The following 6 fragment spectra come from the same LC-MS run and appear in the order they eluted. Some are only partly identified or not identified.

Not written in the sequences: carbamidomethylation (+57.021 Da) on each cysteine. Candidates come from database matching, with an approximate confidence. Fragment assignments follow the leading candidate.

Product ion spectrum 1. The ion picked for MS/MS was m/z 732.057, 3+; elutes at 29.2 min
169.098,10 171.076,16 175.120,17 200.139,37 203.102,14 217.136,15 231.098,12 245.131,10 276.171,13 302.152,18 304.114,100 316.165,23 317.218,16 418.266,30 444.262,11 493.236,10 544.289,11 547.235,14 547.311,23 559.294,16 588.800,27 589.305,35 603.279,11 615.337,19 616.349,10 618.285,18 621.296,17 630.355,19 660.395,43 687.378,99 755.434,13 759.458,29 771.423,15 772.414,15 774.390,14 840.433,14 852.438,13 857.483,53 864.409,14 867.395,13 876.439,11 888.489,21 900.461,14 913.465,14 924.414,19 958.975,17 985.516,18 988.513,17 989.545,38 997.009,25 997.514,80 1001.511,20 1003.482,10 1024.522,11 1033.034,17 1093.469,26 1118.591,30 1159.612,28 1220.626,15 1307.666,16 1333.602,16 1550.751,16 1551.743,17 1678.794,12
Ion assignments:
ion	m/z
y3 +GIK	317.218
y4 +T	418.266
y5 +E	547.311
y6 +L	660.395
y7 +V	759.458
y8 +E	888.489
y9 +T	989.545
y10 +E	1118.591
y18(2+)	997.009
b2 +KA	200.139
int(PAF)	316.165
int(PAFK)	444.262
y18(2+) M+1	997.514
Top hit: KAPAFKDQSTETEVLETGIK selected as M+2, 0.85
Intensity explained: 29%
Order not fixed by the main ion series: K1-A2, P3-T10, G18-K20

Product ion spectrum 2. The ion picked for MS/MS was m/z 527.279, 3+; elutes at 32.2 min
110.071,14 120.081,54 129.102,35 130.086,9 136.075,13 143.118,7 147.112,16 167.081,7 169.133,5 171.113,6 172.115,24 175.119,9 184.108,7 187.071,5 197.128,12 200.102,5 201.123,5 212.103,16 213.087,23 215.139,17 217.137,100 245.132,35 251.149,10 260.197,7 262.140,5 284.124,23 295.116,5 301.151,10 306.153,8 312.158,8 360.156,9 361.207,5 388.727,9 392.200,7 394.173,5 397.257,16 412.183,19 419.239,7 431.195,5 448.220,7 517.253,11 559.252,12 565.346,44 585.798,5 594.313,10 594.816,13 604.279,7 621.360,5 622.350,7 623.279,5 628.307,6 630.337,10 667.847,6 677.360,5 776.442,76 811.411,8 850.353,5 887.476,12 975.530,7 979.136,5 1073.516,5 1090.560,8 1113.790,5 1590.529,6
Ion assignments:
ion	m/z
y1 +K	147.112
y2 +L	260.197
y3 +H	397.257
y5 +PA	565.346
y7 +PN	776.442
y7(2+)	388.727
y9 +AQ	975.530
y10 +D	1090.560
y11(2+) +P	594.313
y12(2+) +F	667.847
b2 +MI	245.132
b3 +F	392.200
b5 +PD	604.279
y1-18	129.102
y1-17	130.086
y8-17	887.476
y11-17(2+)	585.798
a2	217.137
int(PN-28)	184.108
int(DA)	187.071
int(AQ)	200.102
int(PN)	212.103
int(PD)	213.087
int(HL)	251.149
int(PDA)	284.124
int(PAH)	306.153
int(FPD)	360.156
int(PDAQ)	412.183
int(PAHL)	419.239
int(FPDA)	431.195
int(PNPAH)	517.253
int(PDAQPN)	623.279
int(PNPAHL)	630.337
immonium H	110.071
immonium F	120.081
y11(2+) M+1	594.816
Top hit: MIFPDAQPNPAHLK selected as M+1, 0.99
Intensity explained: 75%
Order not fixed by the main ion series: M1-I2, A6-Q7, P8-N9, P10-A11

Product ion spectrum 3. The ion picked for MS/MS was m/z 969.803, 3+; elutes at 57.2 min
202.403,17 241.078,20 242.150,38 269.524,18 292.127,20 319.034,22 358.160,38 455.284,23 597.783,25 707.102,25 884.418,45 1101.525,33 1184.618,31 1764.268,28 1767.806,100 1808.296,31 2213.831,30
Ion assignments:
ion	m/z
y8	1101.525
y13	1767.806
y13(2+)	884.418
b2 +LQ	242.150
int(DLE)	358.160
Top hit: LQEGQIDLELPDYYQYWNYAEKK selected as M+1, 0.60

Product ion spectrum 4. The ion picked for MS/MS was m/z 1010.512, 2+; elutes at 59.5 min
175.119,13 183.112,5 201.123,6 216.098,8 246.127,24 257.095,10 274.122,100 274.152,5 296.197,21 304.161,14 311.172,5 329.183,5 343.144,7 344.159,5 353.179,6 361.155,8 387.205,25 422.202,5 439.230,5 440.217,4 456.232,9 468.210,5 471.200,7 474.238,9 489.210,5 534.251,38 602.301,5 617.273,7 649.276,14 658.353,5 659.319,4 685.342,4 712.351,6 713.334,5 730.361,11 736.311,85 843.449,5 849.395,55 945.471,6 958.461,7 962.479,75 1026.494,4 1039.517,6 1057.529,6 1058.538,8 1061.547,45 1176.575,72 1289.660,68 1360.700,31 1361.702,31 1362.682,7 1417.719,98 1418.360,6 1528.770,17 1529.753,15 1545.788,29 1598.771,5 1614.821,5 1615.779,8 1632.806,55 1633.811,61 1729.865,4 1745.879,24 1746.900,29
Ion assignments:
ion	m/z
y1 +R	175.119
y2 +E	304.161
y4 +TE	534.251
y5 +D	649.276
y6 +S	736.311
y7 +I	849.395
y8 +L	962.479
y9 +V	1061.547
y10 +D	1176.575
y11 +L	1289.660
y12 +A	1360.700
y13 +G	1417.719
y14 +Q	1545.788
y15 +S	1632.806
y16 +L	1745.879
b2 +LC	274.122
b3 +L	387.205
b4 +S	474.238
b5 +Q	602.301
b6 +G	659.319
b7 +A	730.361
b9 +LD	958.461
b10 +V	1057.529
y15-17	1615.779
b4-18	456.232
b7-18	712.351
b7-17	713.334
b10-18	1039.517
a2	246.127
int(LS-18)	183.112
int(LS)	201.123
int(SQ)	216.098
int(LSQ-18)	311.172
int(LSQ)	329.183
int(CLS-18)	343.144
int(SQGA)	344.159
int(CLS)	361.155
int(CLSQ)	489.210
b10 M+1	1058.538
y12 M+1	1361.702
y15 M+1	1633.811
Top hit: LCLSQGALDVLISDTEER selected as M+1, 0.99
Intensity explained: 85%
Order not fixed by the main ion series: L1-C2, T15-E16

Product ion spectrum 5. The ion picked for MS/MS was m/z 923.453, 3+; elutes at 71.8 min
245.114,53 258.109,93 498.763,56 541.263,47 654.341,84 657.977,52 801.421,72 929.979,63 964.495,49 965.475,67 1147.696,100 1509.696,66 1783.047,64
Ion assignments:
ion	m/z
y15	1509.696
b3 +ADA	258.109
Top hit: ADAIYAPTDNLIAAGM(ox)NTVSMVANEAK selected as M+1, 0.15; else ADAIYAPTDNLIAAGMNTVSM(ox)VANEAK selected as M+1, 0.10

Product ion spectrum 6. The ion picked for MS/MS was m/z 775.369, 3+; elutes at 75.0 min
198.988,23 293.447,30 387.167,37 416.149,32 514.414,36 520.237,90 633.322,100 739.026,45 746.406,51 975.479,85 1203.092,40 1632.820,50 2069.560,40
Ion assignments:
ion	m/z
y4	520.237
y5 +L	633.322
y6 +I	746.406
y8 +ND	975.479
b3 +AEW	387.167
Top hit: AEWLYELEQWNDILSEER selected as M+1, 0.90
Intensity explained: 55%
Order not fixed by the main ion series: A1-W3, L4-W10, N11-D12, S15-R18

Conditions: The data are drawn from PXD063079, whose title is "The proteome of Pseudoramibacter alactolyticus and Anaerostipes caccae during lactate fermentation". Species listed for the study: Anaerostipes caccae and Pseudoramibacter alactolyticus. Proteomics of the chain-elongating bacteria Pseudoramibacter alactolyticus and Anaerostipes caccae grown on lactate with added acetate. For P. alactolyticus, the effect of leaving out acetate on the soluble proteome was also tested by comparing cultures grown on lactate with and without acetate. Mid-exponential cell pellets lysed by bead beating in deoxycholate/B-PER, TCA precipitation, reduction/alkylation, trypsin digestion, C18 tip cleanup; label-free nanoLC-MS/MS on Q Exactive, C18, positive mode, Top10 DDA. Sample details: material: cells; time: mid-exponential phase. Protease: trypsin. The spectra come from Q Exactive, and fragmentation was by HCD.